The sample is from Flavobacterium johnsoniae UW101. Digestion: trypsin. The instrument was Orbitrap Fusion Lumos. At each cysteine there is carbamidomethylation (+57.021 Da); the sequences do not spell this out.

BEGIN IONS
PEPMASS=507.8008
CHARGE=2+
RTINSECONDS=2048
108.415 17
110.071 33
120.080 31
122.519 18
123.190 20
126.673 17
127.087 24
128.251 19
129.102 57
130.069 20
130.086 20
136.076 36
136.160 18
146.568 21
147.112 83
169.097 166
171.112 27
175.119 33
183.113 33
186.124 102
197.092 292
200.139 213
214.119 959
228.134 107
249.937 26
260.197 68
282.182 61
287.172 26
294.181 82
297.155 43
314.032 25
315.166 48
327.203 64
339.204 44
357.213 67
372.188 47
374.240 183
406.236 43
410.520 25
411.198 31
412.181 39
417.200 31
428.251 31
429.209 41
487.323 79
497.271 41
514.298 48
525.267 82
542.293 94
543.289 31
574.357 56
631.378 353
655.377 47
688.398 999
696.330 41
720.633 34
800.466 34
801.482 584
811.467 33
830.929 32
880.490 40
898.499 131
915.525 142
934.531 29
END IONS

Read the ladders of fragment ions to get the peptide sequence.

The precursor, m/z 507.8008 with charge state 2+, has neutral mass 1013.587 Da.

y ladder, starting at 19.018 for water plus a proton, read from the C-terminus:
y1 147.112: +128.094 = K
y2 260.197: +113.085 = L/I
y3 374.240: +114.043 = N
y4 487.323: +113.083 = L/I
y5 574.357: +87.034 = S
y6 631.378: +57.021 = G
y7 688.398: +57.020 = G
y8 801.482: +113.084 = L/I
y9 915.525: +114.043 = N
Gap between the last y ion and the whole peptide (MH+): 99.07 = V

b ladder, starting at 1.007 for a proton, read from the N-terminus:
b2 214.119: +213.112 = a gap that may be G + R, or N + V (this step gives no order)
b3 327.203: +113.084 = L/I

Result: VNLGGSLNIK, 1013.587 Da (calculated). The masses do not tell L from I, so that choice is not read from the ladders.

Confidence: confident
Peaks accounted for: [(129.102, "y1-18"), (130.086, "y1-17"), (147.112, "y1"), (171.112, "int(LG)"), (186.124, "a2"), (197.092, "b2-17"), (200.139, "int(NL-28)"), (214.119, "b2"), (228.134, "int(NL)"), (260.197, "y2"), (297.155, "int(SLN-18)"), (315.166, "int(SLN)"), (327.203, "b3"), (357.213, "y3-17"), (372.188, "int(GSLN)"), (374.240, "y3"), (428.251, "int(SLNI)"), (487.323, "y4"), (574.357, "y5"), (631.378, "y6"), (688.398, "y7"), (801.482, "y8"), (898.499, "y9-17"), (915.525, "y9")]